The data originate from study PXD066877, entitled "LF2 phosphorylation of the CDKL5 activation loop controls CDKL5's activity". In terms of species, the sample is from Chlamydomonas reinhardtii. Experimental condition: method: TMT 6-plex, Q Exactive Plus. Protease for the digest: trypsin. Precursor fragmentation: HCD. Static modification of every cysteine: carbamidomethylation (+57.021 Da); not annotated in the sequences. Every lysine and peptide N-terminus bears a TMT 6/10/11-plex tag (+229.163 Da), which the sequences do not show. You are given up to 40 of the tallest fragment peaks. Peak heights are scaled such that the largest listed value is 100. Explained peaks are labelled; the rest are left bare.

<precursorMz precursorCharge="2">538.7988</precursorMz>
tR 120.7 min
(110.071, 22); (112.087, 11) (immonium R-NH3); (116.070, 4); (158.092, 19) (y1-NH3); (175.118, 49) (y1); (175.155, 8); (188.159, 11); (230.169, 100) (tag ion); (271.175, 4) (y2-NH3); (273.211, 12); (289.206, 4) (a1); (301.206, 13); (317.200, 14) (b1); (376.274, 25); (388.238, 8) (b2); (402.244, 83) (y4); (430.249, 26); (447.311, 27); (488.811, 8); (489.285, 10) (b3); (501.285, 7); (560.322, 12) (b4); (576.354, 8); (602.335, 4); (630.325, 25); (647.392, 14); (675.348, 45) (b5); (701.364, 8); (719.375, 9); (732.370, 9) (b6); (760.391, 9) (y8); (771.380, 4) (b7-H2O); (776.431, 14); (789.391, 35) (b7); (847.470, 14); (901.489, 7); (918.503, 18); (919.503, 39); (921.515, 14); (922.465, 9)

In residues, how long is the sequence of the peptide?
The peptide has 9 residues.

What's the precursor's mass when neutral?
1075.583 Da; that is (m/z − 1.00728) times 2.

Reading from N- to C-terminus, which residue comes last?
R, arginine.

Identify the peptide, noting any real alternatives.
SATADGGLR
Certainty: secure, 99%